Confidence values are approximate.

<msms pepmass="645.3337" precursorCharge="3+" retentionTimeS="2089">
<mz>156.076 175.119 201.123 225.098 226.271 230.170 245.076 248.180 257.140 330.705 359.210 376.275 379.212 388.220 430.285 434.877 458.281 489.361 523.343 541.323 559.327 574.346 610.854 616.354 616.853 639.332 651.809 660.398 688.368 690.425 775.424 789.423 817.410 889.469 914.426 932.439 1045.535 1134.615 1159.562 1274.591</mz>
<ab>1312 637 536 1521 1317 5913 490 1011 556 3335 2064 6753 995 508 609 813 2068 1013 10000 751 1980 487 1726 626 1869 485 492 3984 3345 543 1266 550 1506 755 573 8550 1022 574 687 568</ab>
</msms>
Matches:
1) (+229.16)-EVTEEDLNN(+0.98)HFK(+229.16) (0.99)
Modified residues: a TMT 6/10/11-plex tag on the N-terminus, deamidation on N9 and a TMT 6/10/11-plex tag on K12
Share of listed intensity explained: 76%
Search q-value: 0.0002
Organism: Homo sapiens
Neutral mass: 1932.979 Da
Fragment matches: 376.28: y1 | 523.34: y2 | 660.40: y3 | 330.71: y3^2 | 775.42: y4 | 388.22: y4^2 | 889.47: y5 | 359.21: b1 | 458.28: b2 | 559.33: b3 | 688.37: b4 | 817.41: b5 | 932.44: b6 | 1159.56: b8 | 1274.59: b9 | 914.43: b6-H2O | 430.29: a2 | 639.33: precursor-H2O^3 | 201.12: int(VT) | 245.08: int(ED) | 230.17: intact tag

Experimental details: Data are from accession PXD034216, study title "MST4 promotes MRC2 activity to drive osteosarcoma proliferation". The sample originates from Homo sapiens. Digested with trypsin. Acquisition: HCD on Orbitrap Fusion.